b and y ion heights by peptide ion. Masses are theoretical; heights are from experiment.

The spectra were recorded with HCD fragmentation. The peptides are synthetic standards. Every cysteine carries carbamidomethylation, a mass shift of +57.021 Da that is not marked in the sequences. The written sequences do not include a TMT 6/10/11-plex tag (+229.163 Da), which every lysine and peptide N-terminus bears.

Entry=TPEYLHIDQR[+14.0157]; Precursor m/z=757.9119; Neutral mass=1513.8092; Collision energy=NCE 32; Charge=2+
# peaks
189.135 : 130 <y1>
317.193 : 999 <y2>
331.218 : 400 <b1>
432.220 : 30 <y3>
485.763 : 80 <b6++>
542.305 : 10 <b7++>
545.304 : 20 <y4>
557.313 : 70 <b3>
592.807 : 70 <y9++>
599.819 : 60 <b8++>
663.848 : 40 <b9++>
682.363 : 60 <y5>
720.377 : 100 <b4>
795.447 : 40 <y6>
833.461 : 150 <b5>
958.510 : 50 <y7>
970.520 : 60 <b6>
1083.604 : 20 <b7>
1184.606 : 330 <y9>
1198.631 : 290 <b8>
1326.689 : 30 <b9>
END

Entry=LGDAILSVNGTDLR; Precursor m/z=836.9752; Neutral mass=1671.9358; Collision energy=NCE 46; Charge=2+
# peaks
175.119 : 569 <y1>
288.203 : 999 <y2>
343.254 : 130 <b1>
400.276 : 90 <b2>
403.230 : 30 <y3>
515.303 : 799 <b3>
561.299 : 30 <y5>
586.340 : 440 <b4>
675.342 : 20 <y6>
699.424 : 280 <b5>
774.410 : 10 <y7>
812.508 : 90 <b6>
861.442 : 20 <y8>
899.540 : 50 <b7>
974.527 : 20 <y9>
1158.648 : 40 <y11>
END

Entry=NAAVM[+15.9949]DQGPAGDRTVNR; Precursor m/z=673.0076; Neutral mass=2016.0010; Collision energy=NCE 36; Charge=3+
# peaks
175.119 : 209 <y1>
289.162 : 23 <y2>
323.193 : 325 <y5++>
344.213 : 105 <b1>
380.707 : 12 <y6++>
388.230 : 23 <y3>
409.217 : 23 <y7++>
415.250 : 105 <b2>
486.287 : 244 <b3>
489.278 : 58 <y4>
493.262 : 58 <y9++>
521.773 : 58 <y10++>
585.356 : 279 <b4>
585.802 : 999 <y11++>
643.316 : 46 <y12++>
645.379 : 35 <y5>
732.391 : 35 <b5>
801.886 : 12 <y15++>
837.405 : 23 <y16++>
847.418 : 139 <b6>
921.952 : 46 <b16++>
975.477 : 23 <b7>
1032.498 : 35 <b8>
1042.539 : 12 <y10>
1170.597 : 12 <y11>
1372.636 : 12 <b12>
END

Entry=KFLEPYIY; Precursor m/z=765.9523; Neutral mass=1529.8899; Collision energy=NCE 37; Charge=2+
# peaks
182.081 : 40 <y1>
295.165 : 80 <y2>
488.815 : 919 <b4++>
537.342 : 999 <b5++>
555.281 : 40 <y4>
587.428 : 160 <b1>
618.873 : 899 <b6++>
675.415 : 140 <b7++>
734.497 : 140 <b2>
847.581 : 170 <b3>
976.623 : 370 <b4>
1073.676 : 40 <b5>
1236.739 : 100 <b6>
END

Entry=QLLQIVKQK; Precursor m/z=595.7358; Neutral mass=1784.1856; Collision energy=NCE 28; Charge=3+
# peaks
358.229 : 559 <b1>
376.276 : 420 <y1>
431.300 : 519 <y3++>
471.313 : 310 <b2>
480.834 : 470 <y4++>
504.334 : 310 <y2>
537.376 : 370 <y5++>
584.397 : 190 <b3>
601.405 : 480 <y6++>
641.437 : 779 <b7++>
657.947 : 919 <y7++>
705.466 : 519 <b8++>
712.456 : 390 <b4>
714.489 : 999 <y8++>
861.592 : 250 <y3>
END

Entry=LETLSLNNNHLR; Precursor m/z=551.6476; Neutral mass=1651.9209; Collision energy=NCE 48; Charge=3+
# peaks
175.119 : 470 <y1>
213.135 : 40 <y3++>
288.203 : 220 <y2>
343.254 : 440 <b1>
425.262 : 130 <y3>
472.297 : 999 <b2>
539.305 : 80 <y4>
573.345 : 879 <b3>
653.348 : 90 <y5>
686.429 : 240 <b4>
767.391 : 140 <y6>
773.461 : 140 <b5>
880.475 : 30 <y7>
967.507 : 40 <y8>
END

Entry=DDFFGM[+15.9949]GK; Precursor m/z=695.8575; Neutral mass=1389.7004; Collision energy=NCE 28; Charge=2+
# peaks
345.197 : 340 <b1>
376.276 : 140 <y1>
433.297 : 220 <y2>
460.224 : 999 <b2>
580.333 : 50 <y3>
607.292 : 250 <b3>
637.354 : 170 <y4>
754.361 : 230 <b4>
784.422 : 110 <y5>
811.382 : 70 <b5>
931.491 : 260 <y6>
958.418 : 40 <b6>
1046.518 : 100 <y7>
END

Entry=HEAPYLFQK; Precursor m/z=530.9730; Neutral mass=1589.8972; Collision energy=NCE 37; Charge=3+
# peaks
248.639 : 80 <b2++>
252.671 : 20 <y2++>
284.158 : 290 <b3++>
326.205 : 20 <y3++>
332.684 : 270 <b4++>
367.229 : 150 <b1>
376.276 : 549 <y1>
414.216 : 90 <b5++>
496.272 : 350 <b2>
504.334 : 559 <y2>
567.309 : 999 <b3>
651.403 : 549 <y3>
664.362 : 60 <b4>
764.487 : 120 <y4>
827.425 : 390 <b5>
927.550 : 30 <y5>
940.509 : 90 <b6>
END

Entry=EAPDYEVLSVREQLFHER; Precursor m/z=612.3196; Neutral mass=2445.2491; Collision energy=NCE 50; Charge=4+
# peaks
175.119 : 350 <y1>
304.162 : 60 <y2>
359.213 : 549 <b1>
430.250 : 619 <b2>
441.220 : 70 <y3>
527.303 : 40 <b3>
588.289 : 70 <y4>
607.325 : 10 <y9++>
642.330 : 999 <b4>
650.841 : 30 <y10++>
701.373 : 40 <y5>
707.383 : 30 <y11++>
756.918 : 20 <y12++>
805.393 : 100 <b5>
829.432 : 50 <y6>
934.436 : 100 <b6>
958.474 : 60 <y7>
END

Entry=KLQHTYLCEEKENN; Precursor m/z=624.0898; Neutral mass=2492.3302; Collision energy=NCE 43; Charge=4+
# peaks
133.061 : 160 <y1>
247.104 : 60 <y2>
294.218 : 80 <b1++>
322.548 : 190 <b4+++>
350.760 : 150 <b2++>
356.231 : 390 <b5+++>
410.585 : 80 <b6+++>
414.789 : 999 <b3++>
448.280 : 30 <b7+++>
483.318 : 819 <b4++>
533.842 : 559 <b5++>
587.428 : 80 <b1>
615.374 : 320 <b6++>
671.916 : 110 <b7++>
700.512 : 50 <b2>
706.738 : 10 <b11+++>
733.404 : 60 <y4>
751.931 : 20 <b8++>
816.453 : 20 <b9++>
828.571 : 100 <b3>
862.447 : 40 <y5>
991.489 : 20 <y6>
1151.520 : 10 <y7>
END

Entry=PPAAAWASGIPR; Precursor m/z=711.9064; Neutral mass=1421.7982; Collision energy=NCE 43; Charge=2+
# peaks
175.119 : 516 <y1>
272.172 : 790 <y2>
327.223 : 99 <b1>
385.256 : 99 <y3>
424.276 : 33 <b2>
442.277 : 110 <y4>
495.313 : 252 <b3>
529.309 : 143 <y5>
566.350 : 505 <b4>
600.346 : 209 <y6>
637.387 : 999 <b5>
786.426 : 176 <y7>
823.466 : 274 <b6>
857.463 : 99 <y8>
894.503 : 241 <b7>
928.500 : 121 <y9>
999.537 : 132 <y10>
1038.557 : 263 <b9>
1096.590 : 615 <y11>
1151.641 : 44 <b10>
1248.694 : 121 <b11>
END

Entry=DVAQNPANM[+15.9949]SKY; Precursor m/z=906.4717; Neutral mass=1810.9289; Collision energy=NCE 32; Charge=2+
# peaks
345.197 : 509 <b1>
444.266 : 460 <b2>
515.303 : 480 <b3>
528.273 : 40 <y7++>
539.339 : 200 <y2>
626.371 : 240 <y3>
643.361 : 649 <b4>
757.404 : 999 <b5>
773.406 : 50 <y4>
815.935 : 140 <b11++>
854.457 : 70 <b6>
887.449 : 70 <y5>
925.494 : 160 <b7>
958.487 : 30 <y6>
1039.537 : 140 <b8>
1055.539 : 330 <y7>
1169.582 : 110 <y8>
1186.572 : 30 <b9>
1273.604 : 10 <b10>
1297.641 : 40 <y9>
1368.678 : 70 <y10>
1467.746 : 40 <y11>
END